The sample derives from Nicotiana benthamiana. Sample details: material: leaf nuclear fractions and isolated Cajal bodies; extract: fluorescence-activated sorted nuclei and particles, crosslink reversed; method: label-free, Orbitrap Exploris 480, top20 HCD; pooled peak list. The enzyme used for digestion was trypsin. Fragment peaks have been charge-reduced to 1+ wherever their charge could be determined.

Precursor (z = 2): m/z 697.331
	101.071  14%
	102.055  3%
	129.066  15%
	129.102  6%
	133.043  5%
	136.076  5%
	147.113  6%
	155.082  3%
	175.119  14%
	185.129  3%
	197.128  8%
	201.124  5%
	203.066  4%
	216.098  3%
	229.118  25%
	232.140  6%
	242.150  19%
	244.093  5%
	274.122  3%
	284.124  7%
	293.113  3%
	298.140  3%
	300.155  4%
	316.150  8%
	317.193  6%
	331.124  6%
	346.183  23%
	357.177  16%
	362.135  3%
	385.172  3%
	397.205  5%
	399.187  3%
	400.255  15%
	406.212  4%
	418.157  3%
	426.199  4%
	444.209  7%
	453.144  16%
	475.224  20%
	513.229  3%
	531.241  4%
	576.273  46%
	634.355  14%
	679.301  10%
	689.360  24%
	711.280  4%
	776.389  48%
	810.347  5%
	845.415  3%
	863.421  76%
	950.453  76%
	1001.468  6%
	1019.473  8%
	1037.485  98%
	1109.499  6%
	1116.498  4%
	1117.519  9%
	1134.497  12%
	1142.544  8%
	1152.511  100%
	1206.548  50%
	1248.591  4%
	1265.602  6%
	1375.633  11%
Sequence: GALDSSSSLTEGNR
ID confidence: confident
Theoretical neutral mass: 1392.6481 Da | Protein: Nuclear pore complex protein Nup136b (NbNup136b, W6JLY3)
Fragment annotation: 1152.511 y11, 1037.485 y10, 950.453 y9, 863.421 y8, 776.389 y7, 576.273 y5, 229.118 internal LD, 689.360 y6, 346.183 y3, 475.224 y4, 242.150 b3, 357.177 b4, 129.066 b2, 175.119 y1, 101.071 a2, 1134.497 y11-H2O, 316.150 internal LDS, 1019.473 y10-H2O, 444.209 b5, 1265.602 y12, 201.124 internal SL, 426.199 b5-H2O, 203.066 internal DS, 531.241 b6, 300.155 internal ALD, 513.229 b6-H2O, 845.415 y8-H2O, 102.055 E immonium, 298.140 internal LDS-H2O, 185.129 internal AL